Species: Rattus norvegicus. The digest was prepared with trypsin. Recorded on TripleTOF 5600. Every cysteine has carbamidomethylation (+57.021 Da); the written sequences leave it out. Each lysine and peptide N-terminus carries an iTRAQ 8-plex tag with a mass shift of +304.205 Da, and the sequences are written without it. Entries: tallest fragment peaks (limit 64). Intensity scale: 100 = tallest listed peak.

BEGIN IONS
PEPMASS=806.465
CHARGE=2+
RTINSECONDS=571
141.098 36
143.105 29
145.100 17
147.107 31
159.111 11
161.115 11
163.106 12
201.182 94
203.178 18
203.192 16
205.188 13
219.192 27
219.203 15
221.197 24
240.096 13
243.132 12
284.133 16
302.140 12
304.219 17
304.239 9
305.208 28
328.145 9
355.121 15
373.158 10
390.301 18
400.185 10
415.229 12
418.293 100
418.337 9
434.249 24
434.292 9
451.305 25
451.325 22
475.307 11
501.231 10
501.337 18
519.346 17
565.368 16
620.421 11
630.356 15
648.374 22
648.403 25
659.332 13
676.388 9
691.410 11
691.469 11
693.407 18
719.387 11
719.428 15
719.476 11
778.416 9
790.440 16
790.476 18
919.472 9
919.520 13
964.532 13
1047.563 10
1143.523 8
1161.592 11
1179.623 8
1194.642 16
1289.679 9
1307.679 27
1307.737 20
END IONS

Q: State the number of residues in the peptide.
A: 9 amino acid residues.

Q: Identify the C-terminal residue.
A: Lysine, K.

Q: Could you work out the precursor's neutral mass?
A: The calculation (m/z − 1.00728) × 2 returns 1610.915 Da.

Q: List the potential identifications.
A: LTEAAEQNK (99%)

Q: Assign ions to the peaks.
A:
ion	m/z
a1	390.301
int(AAEQ)	400.185
b1	418.293
y1-NH3	434.292
y1	451.325
b2-H2O	501.337
b2	519.346
y2	565.368
y3-NH3	676.388
y3	693.407
b4	719.428
b5	790.476
b6	919.520
y6	964.532
b7	1047.563
b8	1161.592
y8	1194.642

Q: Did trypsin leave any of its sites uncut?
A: Count: 0.